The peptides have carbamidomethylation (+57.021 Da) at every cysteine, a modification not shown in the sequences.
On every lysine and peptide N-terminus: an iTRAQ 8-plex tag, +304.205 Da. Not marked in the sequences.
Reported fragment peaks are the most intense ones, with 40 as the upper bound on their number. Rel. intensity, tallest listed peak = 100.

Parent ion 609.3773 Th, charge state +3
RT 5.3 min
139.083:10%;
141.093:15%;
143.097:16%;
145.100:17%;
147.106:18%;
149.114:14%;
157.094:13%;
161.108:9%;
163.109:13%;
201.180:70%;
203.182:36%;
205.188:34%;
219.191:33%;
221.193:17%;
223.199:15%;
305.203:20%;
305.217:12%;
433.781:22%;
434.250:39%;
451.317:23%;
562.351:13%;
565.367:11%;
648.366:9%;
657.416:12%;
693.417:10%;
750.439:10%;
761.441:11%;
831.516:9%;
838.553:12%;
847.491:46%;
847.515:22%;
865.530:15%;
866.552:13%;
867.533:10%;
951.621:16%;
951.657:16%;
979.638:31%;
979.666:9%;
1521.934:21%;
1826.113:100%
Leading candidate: EKLPGGANK
Assignment confidence: secure
Molecular formula: C60[13C]21H140N21[15N]3O22
Theoretical neutral mass: 1825.1190 Da
Precursor error: -4.9 ppm
Cleavages seen: 6 of 8
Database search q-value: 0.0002
Neutral mass: 1825.110 Da
Labelled peaks: y1 at 451.32, y4 at 693.42, y5 at 750.44, y6 at 847.49, b1 at 434.25, b2 at 866.55, b2 2+ at 433.78, b3 at 979.64, a2 at 838.55, prec at 1826.11

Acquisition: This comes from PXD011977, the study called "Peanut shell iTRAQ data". Sample: Arachis hypogaea. Sample conditions: run type: fraction series; material: shell; extract: high-pH reversed-phase peptide fraction; itraq channels: mixed treatment conditions. The enzyme used for digestion was trypsin. The instrument used was TripleTOF 5600.